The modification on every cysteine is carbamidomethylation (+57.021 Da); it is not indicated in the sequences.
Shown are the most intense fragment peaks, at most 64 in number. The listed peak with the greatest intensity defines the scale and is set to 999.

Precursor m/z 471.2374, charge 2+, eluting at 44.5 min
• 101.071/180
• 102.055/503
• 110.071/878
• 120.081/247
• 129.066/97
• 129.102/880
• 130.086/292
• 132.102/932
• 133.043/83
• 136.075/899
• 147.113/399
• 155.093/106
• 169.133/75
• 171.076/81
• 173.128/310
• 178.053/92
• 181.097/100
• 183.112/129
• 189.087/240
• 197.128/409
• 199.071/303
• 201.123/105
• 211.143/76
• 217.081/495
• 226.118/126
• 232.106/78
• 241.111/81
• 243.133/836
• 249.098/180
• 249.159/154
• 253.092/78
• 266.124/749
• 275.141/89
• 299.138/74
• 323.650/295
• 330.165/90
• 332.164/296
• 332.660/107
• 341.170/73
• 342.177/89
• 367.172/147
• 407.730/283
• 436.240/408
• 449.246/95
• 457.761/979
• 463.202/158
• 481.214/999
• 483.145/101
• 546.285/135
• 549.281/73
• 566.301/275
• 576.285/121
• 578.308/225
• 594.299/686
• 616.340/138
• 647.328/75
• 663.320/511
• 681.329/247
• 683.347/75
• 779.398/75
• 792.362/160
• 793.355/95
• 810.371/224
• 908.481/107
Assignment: HQTNISEL
Confidence: 99%
Elemental formula: C39H64N12O15
Calculated mass: 940.4614 Da
Precursor error: -1.2 ppm
Intensity explained: 56%
Bond coverage: 6 of 7
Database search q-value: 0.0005
Measured neutral mass: 940.460 Da
Specificity: one end was not made by the enzyme
Residues the ladder does not order: H1-Q2
Peak annotations: y1 132.10, b2 266.12, b3 367.17, b4 481.21, b4^2+ 241.11, b5 594.30, b6 681.33, b6^2+ 341.17, b7 810.37, y2-H2O 243.13, y3-H2O 330.17, b2-NH3 249.10, b4-H2O 463.20, b4-H2O^2+ 232.11, b5-H2O 576.29, b6-H2O 663.32, b6-H2O^2+ 332.16, b7-H2O 792.36, a5 566.30, internal IS-CO 173.13, internal IS-H2O 183.11, internal SE-CO 189.09, internal SE-H2O 199.07, internal IS 201.12, internal SE 217.08, Imm-Q 101.07, Imm-E 102.06, Imm-H 110.07

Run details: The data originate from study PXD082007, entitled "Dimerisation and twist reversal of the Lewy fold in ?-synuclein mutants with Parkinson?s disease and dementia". Species of origin: Homo sapiens. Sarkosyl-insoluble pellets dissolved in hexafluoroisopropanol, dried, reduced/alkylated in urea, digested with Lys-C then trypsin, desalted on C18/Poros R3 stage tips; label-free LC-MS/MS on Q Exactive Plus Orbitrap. The sample: material: brain; extract: sarkosyl-insoluble fraction; method: label-free LC-MS/MS, Q Exactive Plus. The protein sample was treated with trypsin for digestion. Precursors were fragmented using HCD.